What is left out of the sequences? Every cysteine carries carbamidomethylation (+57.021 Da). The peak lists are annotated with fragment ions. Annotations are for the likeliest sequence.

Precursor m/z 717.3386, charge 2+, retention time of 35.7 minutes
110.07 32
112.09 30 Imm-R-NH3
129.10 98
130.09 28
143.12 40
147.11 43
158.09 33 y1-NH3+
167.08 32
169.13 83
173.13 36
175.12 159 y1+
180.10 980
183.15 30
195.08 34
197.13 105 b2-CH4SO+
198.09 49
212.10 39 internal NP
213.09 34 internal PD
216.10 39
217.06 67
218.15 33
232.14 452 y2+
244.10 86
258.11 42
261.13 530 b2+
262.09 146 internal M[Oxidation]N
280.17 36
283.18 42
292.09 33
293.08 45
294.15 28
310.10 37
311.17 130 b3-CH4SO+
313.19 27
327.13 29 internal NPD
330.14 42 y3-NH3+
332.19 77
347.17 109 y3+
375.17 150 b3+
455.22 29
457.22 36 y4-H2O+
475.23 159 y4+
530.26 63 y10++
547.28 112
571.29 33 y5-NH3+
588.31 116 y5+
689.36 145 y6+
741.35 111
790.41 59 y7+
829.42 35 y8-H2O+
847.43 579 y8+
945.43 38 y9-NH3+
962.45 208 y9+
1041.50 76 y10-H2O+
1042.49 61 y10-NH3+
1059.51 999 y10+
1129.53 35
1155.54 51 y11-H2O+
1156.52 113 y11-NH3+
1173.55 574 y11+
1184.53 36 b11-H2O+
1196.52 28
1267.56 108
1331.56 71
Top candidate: LM[Oxidation]NPDGTTLQDGR
ID confidence: 0.99
Lower-ranked matches: none found
Mods: oxidation on M2
Molecular formula: C57H96N18O23S
Monoisotopic mass: 1432.6616 Da
Precursor error: +0.7 ppm
Share of listed intensity explained: 68%
Bonds covered: 11 of 12
From protein: Dedicator of cytokinesis protein 5 (DOCK5, Q9H7D0)
Location: 554-566
Residues the ladder does not order: L1-M2

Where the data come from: This one is from Homo sapiens. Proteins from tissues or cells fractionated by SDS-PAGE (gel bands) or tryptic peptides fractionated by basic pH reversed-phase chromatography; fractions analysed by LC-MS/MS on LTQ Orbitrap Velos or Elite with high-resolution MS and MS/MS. Sample conditions: clinical group: histologically normal; time: adult; material: frontal cortex; extract: SDS-PAGE gel protein fractionation; method: gel fractionation, LTQ Orbitrap Elite; fraction: 03. Protein cleavage by trypsin. Fragmentation | HCD.